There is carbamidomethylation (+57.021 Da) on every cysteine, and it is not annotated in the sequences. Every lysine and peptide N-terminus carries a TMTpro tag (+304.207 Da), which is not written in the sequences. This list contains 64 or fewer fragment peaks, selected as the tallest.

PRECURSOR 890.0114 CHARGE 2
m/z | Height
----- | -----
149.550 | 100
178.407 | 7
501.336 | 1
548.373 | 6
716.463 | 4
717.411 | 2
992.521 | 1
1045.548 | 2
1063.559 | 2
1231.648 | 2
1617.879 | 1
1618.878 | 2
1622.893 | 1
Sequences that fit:
#1 PVTDSTSAPAPK (prob. 90%)
Modifications: only the fixed ones | Calculated mass: 1778.0071 Da | Share of listed intensity explained: 15% | From protein: Intersectin-1 (ITSN1, Q15811) | Precursor neutral mass: 1778.008 Da
Peak labels:
y2: 548.37
y4: 716.46
b2: 501.34
b4: 717.41
b7: 992.52
b8: 1063.56
b10: 1231.65
b8-18: 1045.55

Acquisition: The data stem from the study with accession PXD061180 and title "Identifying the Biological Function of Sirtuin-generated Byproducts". Source species: Homo sapiens. Proteins were cut into peptides with trypsin. Mass spectrometer Orbitrap Fusion Lumos, fragmentation HCD.